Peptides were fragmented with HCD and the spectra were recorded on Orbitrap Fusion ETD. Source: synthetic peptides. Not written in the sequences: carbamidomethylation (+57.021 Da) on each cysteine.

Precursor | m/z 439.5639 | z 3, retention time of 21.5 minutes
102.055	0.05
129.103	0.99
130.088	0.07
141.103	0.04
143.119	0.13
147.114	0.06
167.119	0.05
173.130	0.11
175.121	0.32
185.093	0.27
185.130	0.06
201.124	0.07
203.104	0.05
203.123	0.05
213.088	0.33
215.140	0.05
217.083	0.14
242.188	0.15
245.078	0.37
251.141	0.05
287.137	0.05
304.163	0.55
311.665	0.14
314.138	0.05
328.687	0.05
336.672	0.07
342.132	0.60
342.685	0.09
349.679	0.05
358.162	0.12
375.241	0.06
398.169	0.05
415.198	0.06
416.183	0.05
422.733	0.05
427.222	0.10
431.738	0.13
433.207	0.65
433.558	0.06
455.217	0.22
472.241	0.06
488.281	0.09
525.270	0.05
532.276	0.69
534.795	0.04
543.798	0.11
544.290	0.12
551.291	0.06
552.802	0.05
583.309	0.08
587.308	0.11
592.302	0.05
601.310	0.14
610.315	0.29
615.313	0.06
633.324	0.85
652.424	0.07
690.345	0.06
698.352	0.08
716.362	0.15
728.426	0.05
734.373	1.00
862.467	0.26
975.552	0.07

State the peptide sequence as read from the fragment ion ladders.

The 3+ precursor ion, m/z 439.5639, has neutral mass 1315.670 Da.

y series from the C-terminal end, starting value H2O + H+ (19.018):
y1 175.121: +156.103 = R
y2 304.163: +129.042 = E
y3 433.207: +129.044 = E
y4 532.276: +99.069 = V
y5 633.324: +101.048 = T
y6 734.373: +101.049 = T
y7 862.467: +128.094 = K
y8 975.552: +113.085 = L/I
Difference between MH+ and the last y ion: 341.13 = an unresolved gap

b ions read from the N-terminal end; the starting point is a proton (1.007):
b2 213.088: +212.081 = a gap that fits D + P (order open)
b3 342.132: +129.044 = E
b4 455.217: +113.085 = L/I
b5 583.309: +128.092 = K

Sequence with mass gaps: [212.081]ELKTTVEER. Read L as L or I.

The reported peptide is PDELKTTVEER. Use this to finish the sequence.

212.081: PD, 212.080 by calculation
Calculated mass 1315.662 Da; observed 1315.670 Da.

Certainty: 99%
Peak annotations: 102.055 immonium E, 173.130 int TV-28, 175.121 y1, 185.093 a2, 201.124 int TV, 203.104 int TT, 213.088 b2, 217.083 int DE-28, 242.188 int LK, 245.078 int DE, 287.137 y2-17, 304.163 y2, 314.138 a3, 342.132 b3, 342.685 b6^2+, 358.162 int DEL, 415.198 y3-18, 416.183 y3-17, 422.733 y7-18^2+, 427.222 a4, 431.738 y7^2+, 433.207 y3, 433.558 prec-18^3+, 455.217 b4, 488.281 y8^2+, 532.276 y4, 543.798 y9-18^2+, 544.290 y9-17^2+, 552.802 y9^2+, 583.309 b5, 601.310 y10-18^2+, 610.315 y10^2+, 615.313 y5-18, 633.324 y5, 716.362 y6-18, 734.373 y6, 862.467 y7, 975.552 y8